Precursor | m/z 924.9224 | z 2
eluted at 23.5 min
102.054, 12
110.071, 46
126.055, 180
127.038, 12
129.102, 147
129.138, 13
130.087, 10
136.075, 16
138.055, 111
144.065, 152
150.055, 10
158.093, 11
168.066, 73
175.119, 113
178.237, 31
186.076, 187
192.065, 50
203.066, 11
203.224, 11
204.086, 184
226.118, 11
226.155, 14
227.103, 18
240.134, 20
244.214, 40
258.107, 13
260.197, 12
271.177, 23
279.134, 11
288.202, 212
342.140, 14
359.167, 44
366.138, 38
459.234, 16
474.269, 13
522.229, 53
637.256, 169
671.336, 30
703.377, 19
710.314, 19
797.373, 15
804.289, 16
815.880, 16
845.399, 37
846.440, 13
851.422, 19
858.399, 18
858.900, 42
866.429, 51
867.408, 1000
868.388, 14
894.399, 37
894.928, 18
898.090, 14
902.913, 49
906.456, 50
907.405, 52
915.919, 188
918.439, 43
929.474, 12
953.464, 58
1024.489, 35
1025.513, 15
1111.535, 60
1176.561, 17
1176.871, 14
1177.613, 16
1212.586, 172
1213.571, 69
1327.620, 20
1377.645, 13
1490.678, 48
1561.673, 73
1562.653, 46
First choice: DSRYDTSASYGTAGELR [0.99]
PTMs: none | Matched intensity: 53% | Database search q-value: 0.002 | Source protein: Uncharacterized protein LOC103523210 (LOC103523210, A0A1S3DR14) | Stretches of unproven order: S7-A8, G11-A13, G14-E15
Peak annotations:
175.12	y1 +R
288.20	y2 +L
474.27	y4 +GE
703.38	y7 +GTA
866.43	y8 +Y
953.46	y9 +S
1111.54	y11 +SA
1212.59	y12 +T
1327.62	y13 +D
1490.68	y14 +Y
867.41	y16^2+ +SR
203.07	b2 +DS
359.17	b3 +R
522.23	b4 +Y
637.26	b5 +D
158.09	y1-NH3
271.18	y2-NH3
858.40	y16-H2O^2+
858.90	y16-NH3^2+
342.14	b3-NH3
915.92	prec-H2O^2+
258.11	int AGE
102.05	immonium E
136.08	immonium Y

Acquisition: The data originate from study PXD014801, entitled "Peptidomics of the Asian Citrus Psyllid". In terms of species, the sample is from Diaphorina citri. These are peptides measured without any protease digest. Instrument = Orbitrap Fusion Lumos.